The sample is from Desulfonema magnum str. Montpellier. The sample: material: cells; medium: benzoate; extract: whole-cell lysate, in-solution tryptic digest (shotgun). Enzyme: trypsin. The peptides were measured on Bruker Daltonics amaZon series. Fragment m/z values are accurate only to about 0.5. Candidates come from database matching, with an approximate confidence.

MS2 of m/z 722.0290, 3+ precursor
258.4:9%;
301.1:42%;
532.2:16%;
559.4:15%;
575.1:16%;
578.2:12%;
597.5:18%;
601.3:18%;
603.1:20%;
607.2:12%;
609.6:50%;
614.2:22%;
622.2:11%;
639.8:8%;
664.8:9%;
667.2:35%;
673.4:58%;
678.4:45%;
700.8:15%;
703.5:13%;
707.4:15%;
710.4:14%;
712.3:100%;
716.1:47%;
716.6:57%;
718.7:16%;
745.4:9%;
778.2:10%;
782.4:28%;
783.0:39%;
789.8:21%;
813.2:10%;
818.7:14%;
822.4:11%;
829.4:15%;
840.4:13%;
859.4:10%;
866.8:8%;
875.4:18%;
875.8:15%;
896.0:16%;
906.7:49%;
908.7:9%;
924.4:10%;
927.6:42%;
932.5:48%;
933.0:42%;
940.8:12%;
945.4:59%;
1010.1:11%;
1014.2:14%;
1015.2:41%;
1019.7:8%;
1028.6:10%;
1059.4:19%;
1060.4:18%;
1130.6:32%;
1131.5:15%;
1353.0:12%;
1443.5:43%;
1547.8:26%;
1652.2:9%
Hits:
#1 HYNADESEIAKPSPHIVEK	0.99
Modifications: none
Chemical formula: C95H146N26O32
Error: +2.6 ppm
Explained intensity: 47%
Bonds covered: 13 of 18
Source protein: Uridine phosphorylase (dnm_055090, A0A975BQY8)
Protein positions: 126-144
Precursor neutral mass: 2163.065 Da
Order taken from the database: E6-E8, S13-I16
Fragment ions:
mz,ion
301.1,b2
597.5,b16^3
601.3,b5
609.6,y11^2
622.2,y17^3
673.4,b18^3
678.4,b12^2
712.3,b6-18
716.1,parent-18^3
782.4,y14^2
840.4,y15^2
875.4,y16^2
906.7,y8
932.5,y17^2
945.4,b17^2
1014.2,y18^2
1059.4,b9
1130.6,b10
1131.5,b10 M+1